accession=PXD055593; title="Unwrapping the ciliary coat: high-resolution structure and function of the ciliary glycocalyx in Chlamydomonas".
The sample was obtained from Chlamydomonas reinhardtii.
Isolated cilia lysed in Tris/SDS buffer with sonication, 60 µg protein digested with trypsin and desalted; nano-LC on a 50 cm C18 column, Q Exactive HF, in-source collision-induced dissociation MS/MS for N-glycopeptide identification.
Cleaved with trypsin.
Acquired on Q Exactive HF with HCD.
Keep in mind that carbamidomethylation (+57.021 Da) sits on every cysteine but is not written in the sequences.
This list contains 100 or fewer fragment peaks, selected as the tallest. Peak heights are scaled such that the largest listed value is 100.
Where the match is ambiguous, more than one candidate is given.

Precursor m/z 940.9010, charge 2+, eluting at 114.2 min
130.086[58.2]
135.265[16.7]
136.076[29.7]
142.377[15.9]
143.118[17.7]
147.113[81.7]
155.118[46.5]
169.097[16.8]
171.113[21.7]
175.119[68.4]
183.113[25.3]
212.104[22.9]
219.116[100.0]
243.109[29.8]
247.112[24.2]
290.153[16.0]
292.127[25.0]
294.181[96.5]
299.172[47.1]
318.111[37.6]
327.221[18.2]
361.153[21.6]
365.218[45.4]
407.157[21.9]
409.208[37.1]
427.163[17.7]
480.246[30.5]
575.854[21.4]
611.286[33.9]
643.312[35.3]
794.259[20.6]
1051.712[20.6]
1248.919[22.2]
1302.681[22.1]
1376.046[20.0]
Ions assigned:
y1 147.113
y2 294.181
y3 409.208
y5 611.286
b2 247.112
b3 361.153
y1-NH3 130.086
b2-CH4SO 183.113
a2 219.116
int VA-CO 143.118
int VA 171.113
int NQ 243.109
int AMD 318.111
Imm-Y 136.076
First choice: M(ox)VNQNM(ox)YEEVAMDFK, fairly high
Monoisotopic mass: 1879.7791 Da
Precursor mass error: +4.5 ppm
Share of listed intensity explained: 52%
Backbone bonds with an ion: 6 of 14
Observed mass: 1879.787 Da
Residues whose order the peaks leave open: M1-V2, Q4-V10, A11-M12